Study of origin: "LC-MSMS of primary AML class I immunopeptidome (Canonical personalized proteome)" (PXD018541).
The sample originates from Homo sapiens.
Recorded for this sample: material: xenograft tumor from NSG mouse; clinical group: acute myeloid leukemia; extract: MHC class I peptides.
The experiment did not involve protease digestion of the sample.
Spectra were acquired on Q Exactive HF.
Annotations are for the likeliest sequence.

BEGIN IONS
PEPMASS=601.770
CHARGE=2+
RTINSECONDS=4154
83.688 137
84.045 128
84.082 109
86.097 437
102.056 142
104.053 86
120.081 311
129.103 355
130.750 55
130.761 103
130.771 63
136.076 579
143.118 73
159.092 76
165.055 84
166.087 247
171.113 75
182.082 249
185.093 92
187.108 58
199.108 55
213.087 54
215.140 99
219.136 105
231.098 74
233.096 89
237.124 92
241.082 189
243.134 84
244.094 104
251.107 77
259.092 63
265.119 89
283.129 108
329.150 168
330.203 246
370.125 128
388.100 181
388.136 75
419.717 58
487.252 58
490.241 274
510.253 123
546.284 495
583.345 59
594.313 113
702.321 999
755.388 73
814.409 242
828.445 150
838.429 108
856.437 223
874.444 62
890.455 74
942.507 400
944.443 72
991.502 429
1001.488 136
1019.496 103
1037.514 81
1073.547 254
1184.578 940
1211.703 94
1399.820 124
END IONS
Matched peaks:
490.241  y3 +ERW
702.321  y5 +PD
944.443  y7 +EL
259.092  b2 +EE
388.136  b3 +E
241.082  b2-H2O
370.125  b3-H2O
102.056  a1
231.098  a2
84.045  imm(E-H2O)
86.097  imm(L/I)
159.092  imm(W)
Suggested sequence: EEELPDERW [high]
Share of listed intensity explained: 24%
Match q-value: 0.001
Order not fixed by the main ion series: P5-D6, E7-W9